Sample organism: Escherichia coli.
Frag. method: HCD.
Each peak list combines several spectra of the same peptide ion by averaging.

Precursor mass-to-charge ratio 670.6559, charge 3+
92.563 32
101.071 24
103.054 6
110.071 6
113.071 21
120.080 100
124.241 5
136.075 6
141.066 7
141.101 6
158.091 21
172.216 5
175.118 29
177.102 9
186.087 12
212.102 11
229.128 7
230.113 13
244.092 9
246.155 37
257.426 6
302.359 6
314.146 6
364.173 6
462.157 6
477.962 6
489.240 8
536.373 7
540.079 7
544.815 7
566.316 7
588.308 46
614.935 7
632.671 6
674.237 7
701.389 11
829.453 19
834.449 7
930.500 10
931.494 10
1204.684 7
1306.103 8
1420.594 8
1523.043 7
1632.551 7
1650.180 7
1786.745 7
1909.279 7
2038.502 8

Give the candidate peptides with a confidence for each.
NAQGMCSLAGFTQIVNEAR
How sure: very strong, 99%

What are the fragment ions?
y1 +R 175.12; y2 +A 246.16; y4 +NE 489.24; y5 +V 588.31; y6 +I 701.39; y7 +Q 829.45; y8 +T 930.50; b2 +NA 186.09; b3 +Q 314.15; y2-NH3 229.13; b7-H2O 674.24; a2 158.09; internal TQ-H2O 212.10; internal TQ 230.11; internal NE 244.09; Imm-Q 101.07; Imm-F 120.08; y8 M+1 931.49

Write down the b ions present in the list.
b2 and b3.

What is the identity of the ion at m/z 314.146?
m/z 314.146 = b3; the first 3 residues (NAQ), charge 1+.

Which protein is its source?
Phytase AppA (appA, P07102), residues 408 to 426.

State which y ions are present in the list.
y1, y2, y4, y5, y6, y7 and y8.